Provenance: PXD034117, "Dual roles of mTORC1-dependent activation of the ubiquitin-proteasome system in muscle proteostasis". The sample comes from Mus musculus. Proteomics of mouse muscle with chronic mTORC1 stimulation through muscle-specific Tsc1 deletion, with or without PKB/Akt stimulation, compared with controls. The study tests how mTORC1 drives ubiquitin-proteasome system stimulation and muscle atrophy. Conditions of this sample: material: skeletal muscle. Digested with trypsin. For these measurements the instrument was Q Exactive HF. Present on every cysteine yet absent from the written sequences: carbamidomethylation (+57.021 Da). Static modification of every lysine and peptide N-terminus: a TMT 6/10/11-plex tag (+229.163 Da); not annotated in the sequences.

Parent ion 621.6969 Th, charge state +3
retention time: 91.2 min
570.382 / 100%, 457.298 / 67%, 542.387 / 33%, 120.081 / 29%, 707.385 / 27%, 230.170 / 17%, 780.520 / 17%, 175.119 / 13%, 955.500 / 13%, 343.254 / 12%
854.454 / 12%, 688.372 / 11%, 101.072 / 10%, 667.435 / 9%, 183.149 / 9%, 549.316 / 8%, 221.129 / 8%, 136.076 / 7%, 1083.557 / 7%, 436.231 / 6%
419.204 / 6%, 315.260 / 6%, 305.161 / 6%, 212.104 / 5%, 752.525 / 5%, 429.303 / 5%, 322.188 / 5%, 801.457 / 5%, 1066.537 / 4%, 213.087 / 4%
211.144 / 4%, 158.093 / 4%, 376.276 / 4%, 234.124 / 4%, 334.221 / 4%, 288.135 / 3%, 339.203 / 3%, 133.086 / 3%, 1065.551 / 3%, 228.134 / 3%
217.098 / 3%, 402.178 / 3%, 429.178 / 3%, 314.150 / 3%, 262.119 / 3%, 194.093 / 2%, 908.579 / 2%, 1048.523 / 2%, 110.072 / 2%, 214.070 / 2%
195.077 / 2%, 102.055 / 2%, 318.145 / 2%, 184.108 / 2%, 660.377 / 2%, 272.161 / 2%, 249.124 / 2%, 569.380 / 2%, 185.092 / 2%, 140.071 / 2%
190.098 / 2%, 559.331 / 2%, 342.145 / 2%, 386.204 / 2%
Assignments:
101.072	immonium Q
120.081	immonium F
158.093	y1-NH3
175.119	y1
183.149	internal-LP-CO
211.144	internal-LP
221.129	internal-TF-CO
228.134	internal-NL
230.170	intact tag
234.124	internal-NF-CO
249.124	internal-TF
262.119	internal-NF
272.161	internal-SAL
305.161	y2-NH3
315.260	a1
322.188	y2
339.203	internal-PIQ
343.254	b1
386.204	internal-SALN
419.204	y3-NH3
429.303	a2
436.231	y3
457.298	b2
542.387	a3
549.316	y4
570.382	b3
667.435	b4
707.385	y6
752.525	a5
780.520	b5
854.454	y7
908.579	b6
955.500	y8
1065.551	y9-H2O
1066.537	y9-NH3
1083.557	y9
Proposed peptide: INLPIQTFSALNFR - 99%
PTMs: only the fixed ones
Calculated mass: 1862.0617 Da
Mass error: +3.8 ppm
Explained intensity: 84%
Cleavages seen: 12 of 13
Species: Mus musculus
Order not fixed by the main ion series: S9-A10